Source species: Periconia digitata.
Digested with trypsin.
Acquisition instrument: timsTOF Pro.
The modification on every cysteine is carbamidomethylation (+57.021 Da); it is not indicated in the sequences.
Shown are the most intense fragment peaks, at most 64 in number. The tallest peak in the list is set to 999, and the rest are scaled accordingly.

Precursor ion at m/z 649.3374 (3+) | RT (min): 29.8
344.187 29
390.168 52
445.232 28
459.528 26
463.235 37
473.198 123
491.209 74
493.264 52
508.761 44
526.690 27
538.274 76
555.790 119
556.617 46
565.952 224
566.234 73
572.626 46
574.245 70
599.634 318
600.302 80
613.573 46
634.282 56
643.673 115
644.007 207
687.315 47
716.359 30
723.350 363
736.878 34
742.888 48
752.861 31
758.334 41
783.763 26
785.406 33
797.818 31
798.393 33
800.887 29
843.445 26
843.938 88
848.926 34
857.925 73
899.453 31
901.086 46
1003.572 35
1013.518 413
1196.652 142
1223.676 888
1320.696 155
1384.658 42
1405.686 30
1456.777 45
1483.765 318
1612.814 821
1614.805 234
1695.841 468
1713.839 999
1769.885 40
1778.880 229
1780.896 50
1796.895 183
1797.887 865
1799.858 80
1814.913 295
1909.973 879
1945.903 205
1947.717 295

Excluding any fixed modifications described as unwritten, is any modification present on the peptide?
Modifications to report: none.

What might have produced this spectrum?
KDNKPESITPIPYETTI
Probability correct: 0.95
Lower-ranked matches: none

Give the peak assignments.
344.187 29 unknown
390.168 52 unknown
445.232 28 y4-H2O
459.528 26 unknown
463.235 37 y4
473.198 123 unknown
491.209 74 internal-PYET
493.264 52 unknown
508.761 44 unknown
526.690 27 unknown
538.274 76 unknown
555.790 119 b10++
556.617 46 unknown
565.952 224 unknown
566.234 73 unknown
572.626 46 unknown
574.245 70 unknown
599.634 318 unknown
600.302 80 internal-PIPYE
613.573 46 unknown
634.282 56 unknown
643.673 115 parent-NH3+++
644.007 207 parent-NH3+++ isotope
687.315 47 unknown
716.359 30 unknown
723.350 363 y6
736.878 34 unknown
742.888 48 unknown
752.861 31 unknown
758.334 41 unknown
783.763 26 unknown
785.406 33 unknown
797.818 31 unknown
798.393 33 b14-NH3++
800.887 29 unknown
843.445 26 unknown
843.938 88 unknown
848.926 34 b15-NH3++
857.925 73 unknown
899.453 31 b16-NH3++
901.086 46 unknown
1003.572 35 unknown
1013.518 413 b9
1196.652 142 unknown
1223.676 888 b11
1320.696 155 b12
1384.658 42 unknown
1405.686 30 unknown
1456.777 45 unknown
1483.765 318 b13
1612.814 821 b14
1614.805 234 unknown
1695.841 468 b15-H2O
1713.839 999 b15
1769.885 40 unknown
1778.880 229 unknown
1780.896 50 unknown
1796.895 183 b16-H2O
1797.887 865 b16-NH3
1799.858 80 unknown
1814.913 295 b16
1909.973 879 unknown
1945.903 205 unknown
1947.717 295 unknown

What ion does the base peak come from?
Ion b15 is the peak at m/z 1713.839: the first 15 residues (KDNKPESITPIPYET), charge 1+.

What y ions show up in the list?
y4 and y6.